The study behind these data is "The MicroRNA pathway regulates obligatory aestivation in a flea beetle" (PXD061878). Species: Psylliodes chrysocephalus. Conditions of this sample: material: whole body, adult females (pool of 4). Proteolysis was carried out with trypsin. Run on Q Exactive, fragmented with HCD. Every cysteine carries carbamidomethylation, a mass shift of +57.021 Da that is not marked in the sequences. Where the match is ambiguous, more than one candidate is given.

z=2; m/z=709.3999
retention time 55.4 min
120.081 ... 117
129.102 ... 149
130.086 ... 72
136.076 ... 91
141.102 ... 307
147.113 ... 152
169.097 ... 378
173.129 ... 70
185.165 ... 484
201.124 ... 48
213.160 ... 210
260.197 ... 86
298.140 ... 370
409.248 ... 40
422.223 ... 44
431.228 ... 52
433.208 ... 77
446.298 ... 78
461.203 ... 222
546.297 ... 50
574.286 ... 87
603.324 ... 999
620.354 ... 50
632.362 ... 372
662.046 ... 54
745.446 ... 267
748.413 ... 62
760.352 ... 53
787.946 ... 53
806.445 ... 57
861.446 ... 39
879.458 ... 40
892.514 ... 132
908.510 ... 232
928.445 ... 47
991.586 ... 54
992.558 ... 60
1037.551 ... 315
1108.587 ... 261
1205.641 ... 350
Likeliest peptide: IVPAEYIGESVLK, 0.99
Molecular formula: C66H108N14O20
Calculated monoisotopic mass: 1416.7864 Da
Backbone bonds with an ion: 9 of 12
From protein: Uncharacterized protein (PSYICH_LOCUS13008, A0A9P0GJU6)
Organism: Psylliodes chrysocephalus
Peak annotations: 603.324: y11²⁺, 185.165: a2, 169.097: int(PA), 632.362: y6, 298.140: int(PAE), 1205.641: y11, 1037.551: y9, 141.102: int(PA-CO), 745.446: y7, 1108.587: y10, 908.510: y8, 461.203: int(PAEY), 213.160: b2, 147.113: y1, 129.102: y1-H2O, 136.076: imm. Y, 574.286: int(PAEYI), 260.197: y2, 446.298: y4, 130.086: y1-NH3